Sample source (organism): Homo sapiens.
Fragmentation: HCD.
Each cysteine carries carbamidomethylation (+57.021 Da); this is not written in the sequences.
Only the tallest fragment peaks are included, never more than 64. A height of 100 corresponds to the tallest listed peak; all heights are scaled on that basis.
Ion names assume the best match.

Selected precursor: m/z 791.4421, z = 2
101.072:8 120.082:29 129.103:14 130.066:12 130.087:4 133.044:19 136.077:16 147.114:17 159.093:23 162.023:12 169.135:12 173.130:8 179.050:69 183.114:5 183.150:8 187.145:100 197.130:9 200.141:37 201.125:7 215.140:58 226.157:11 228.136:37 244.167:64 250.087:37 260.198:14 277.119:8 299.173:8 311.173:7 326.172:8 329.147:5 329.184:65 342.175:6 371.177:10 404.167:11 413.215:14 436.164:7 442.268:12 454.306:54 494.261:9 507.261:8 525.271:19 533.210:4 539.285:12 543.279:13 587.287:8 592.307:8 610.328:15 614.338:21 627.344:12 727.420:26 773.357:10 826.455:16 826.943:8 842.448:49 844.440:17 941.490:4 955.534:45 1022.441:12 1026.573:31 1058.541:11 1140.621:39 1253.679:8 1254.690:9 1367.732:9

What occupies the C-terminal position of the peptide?
Residue: lysine (K).

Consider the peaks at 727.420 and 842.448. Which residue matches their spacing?
The gap is 115.028, which matches asparagine (N) with deamidation, residue mass 115.027.

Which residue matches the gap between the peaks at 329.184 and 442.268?
They sit 113.084 apart, and that matches leucine or isoleucine (L/I) (residue mass 113.084).

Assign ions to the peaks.
147.114 -> y1 +K, 244.167 -> y2 +P, 454.306 -> y4 +PL, 614.338 -> y5 +C, 727.420 -> y6 +L, 842.448 -> y7 +N[Deamidated], 955.534 -> y8 +I, 1026.573 -> y9 +A, 1140.621 -> y10 +N, 1367.732 -> y12 +NL, 215.140 -> b2 +TL, 329.184 -> b3 +N, 442.268 -> b4 +L, 627.344 -> b6 +NA, 129.103 -> y1-18, 130.087 -> y1-17, 226.157 -> y2-18, 413.215 -> y7-17^2+, 197.130 -> b2-18, 311.173 -> b3-18, 539.285 -> b5-17, 610.328 -> b6-17, 187.145 -> a2, 200.141 -> internal-LN-28, 228.136 -> internal-LN, 299.173 -> internal-LNA, 371.177 -> internal-LCP, 133.044 -> immonium C(cam)

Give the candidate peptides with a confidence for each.
TLNLNAIN[Deamidated]LCPLPK, probability 0.99

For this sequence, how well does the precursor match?
The calculated m/z equals 791.4371; accordingly, the error equals +6.3 ppm.

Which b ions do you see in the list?
b2, b3, b4 and b6.

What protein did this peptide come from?
Fructose-bisphosphate aldolase B (ALDOB, P05062), residues 281 to 294.

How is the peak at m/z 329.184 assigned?
m/z 329.184 corresponds to b3, i.e. the first 3 residues (TLN), charge 1+.